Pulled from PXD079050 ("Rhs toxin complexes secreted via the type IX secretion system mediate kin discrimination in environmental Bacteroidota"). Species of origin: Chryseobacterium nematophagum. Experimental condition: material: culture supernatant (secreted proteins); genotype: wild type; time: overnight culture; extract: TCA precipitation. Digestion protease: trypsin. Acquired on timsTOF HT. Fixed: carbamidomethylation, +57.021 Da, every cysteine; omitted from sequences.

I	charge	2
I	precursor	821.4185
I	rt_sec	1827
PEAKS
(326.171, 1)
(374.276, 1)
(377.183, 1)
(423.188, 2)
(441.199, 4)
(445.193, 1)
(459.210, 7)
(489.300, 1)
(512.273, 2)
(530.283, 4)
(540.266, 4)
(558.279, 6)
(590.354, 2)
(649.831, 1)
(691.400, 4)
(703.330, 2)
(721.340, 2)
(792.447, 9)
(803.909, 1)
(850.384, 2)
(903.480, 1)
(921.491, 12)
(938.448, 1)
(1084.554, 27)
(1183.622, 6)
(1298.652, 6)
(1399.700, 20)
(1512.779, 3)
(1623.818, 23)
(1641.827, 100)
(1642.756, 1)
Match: ELTDVYETTTDKVK 99%
Elemental formula: C71H116N16O28
Monoisotopic mass: 1640.8145 Da
Mass error: +4.8 ppm
Explained intensity: 87%
Cleavages seen: 11 of 13
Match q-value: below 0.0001
Protein match: Gliding motility protein GldN (gldN, A0A3M7LAE5)
Residues: 160-173
Organism: Chryseobacterium nematophagum
Observed mass: 1640.822 Da
Residues the ladder does not order: K12-K14
What each peak is: 326.17 [b3-H2O]; 374.28 [y3]; 441.20 [b4-H2O]; 459.21 [b4]; 489.30 [y4]; 530.28 [a5]; 540.27 [b5-H2O]; 558.28 [b5]; 590.35 [y5]; 649.83 [y11++]; 691.40 [y6]; 703.33 [b6-H2O]; 721.34 [b6]; 792.45 [y7]; 850.38 [b7]; 903.48 [y8-H2O]; 921.49 [y8]; 1084.55 [y9]; 1183.62 [y10]; 1298.65 [y11]; 1399.70 [y12]; 1512.78 [y13]; 1641.83 [prec]